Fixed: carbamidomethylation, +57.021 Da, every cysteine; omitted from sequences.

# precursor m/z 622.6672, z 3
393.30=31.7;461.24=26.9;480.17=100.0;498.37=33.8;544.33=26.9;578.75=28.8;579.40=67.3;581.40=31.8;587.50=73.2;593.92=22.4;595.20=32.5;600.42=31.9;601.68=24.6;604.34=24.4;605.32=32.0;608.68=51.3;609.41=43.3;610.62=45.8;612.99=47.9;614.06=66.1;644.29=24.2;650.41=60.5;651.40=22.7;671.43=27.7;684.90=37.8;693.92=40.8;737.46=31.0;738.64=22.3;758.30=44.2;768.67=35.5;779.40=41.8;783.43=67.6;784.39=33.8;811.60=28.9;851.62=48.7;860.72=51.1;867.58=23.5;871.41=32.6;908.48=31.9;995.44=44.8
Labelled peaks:
393.30  y3 +FVK
480.17  y4 +S
579.40  y5 +V
650.41  y6 +A
779.40  y7 +E
908.48  y8 +E
995.44  y9 +S
498.37  y9++
671.43  b6
758.30  b7 +S
871.41  b8 +I
544.33  b10++ +SE
608.68  b11++ +E
644.29  b12++ +A
693.92  b13++ +V
737.46  b14++ +S
860.72  b16++ +FV
651.40  y6 M+1
Peptide candidates:
  LKQEATSISEEAVSFVK (secure, 99%)
Calculated mass: 1864.9782 Da
Mass error: +0.8 ppm
Intensity explained: 48%
Observed mass: 1864.980 Da
Residues the ladder does not order: L1-T6, F15-V16

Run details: Sample organism: Magallana gigas. The digesting enzyme was trypsin. Expect fragment mass errors of up to 0.5 m/z.